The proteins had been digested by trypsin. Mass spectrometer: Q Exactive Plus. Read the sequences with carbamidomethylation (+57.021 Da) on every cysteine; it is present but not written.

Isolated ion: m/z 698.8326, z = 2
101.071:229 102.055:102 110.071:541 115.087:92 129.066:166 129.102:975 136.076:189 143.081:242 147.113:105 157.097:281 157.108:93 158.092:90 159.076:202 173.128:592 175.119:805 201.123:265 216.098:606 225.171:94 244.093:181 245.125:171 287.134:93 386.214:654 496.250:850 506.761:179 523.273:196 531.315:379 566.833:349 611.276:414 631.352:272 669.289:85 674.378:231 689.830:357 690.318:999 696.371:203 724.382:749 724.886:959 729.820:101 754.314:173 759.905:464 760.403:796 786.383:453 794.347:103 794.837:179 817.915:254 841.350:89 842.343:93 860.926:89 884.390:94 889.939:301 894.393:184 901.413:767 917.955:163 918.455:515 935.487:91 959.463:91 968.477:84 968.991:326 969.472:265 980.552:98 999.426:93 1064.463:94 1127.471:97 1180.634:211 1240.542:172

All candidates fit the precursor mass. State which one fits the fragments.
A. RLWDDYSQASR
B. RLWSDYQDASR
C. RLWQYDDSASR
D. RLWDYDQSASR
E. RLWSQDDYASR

The answer is E, RLWSQDDYASR.

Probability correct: 0.99
Interpreted peaks: 690.318 precursor-NH3^2+, 496.250 y4, 175.119 y1, 901.413 b7, 786.383 b6, 611.276 y5, 689.830 precursor-H2O^2+, 101.071 Imm-Q, 136.076 Imm-Y, 1240.542 y10, 245.125 y2-NH3, 1127.471 y9, 884.390 b7-NH3, 157.108 y1-H2O, 158.092 y1-NH3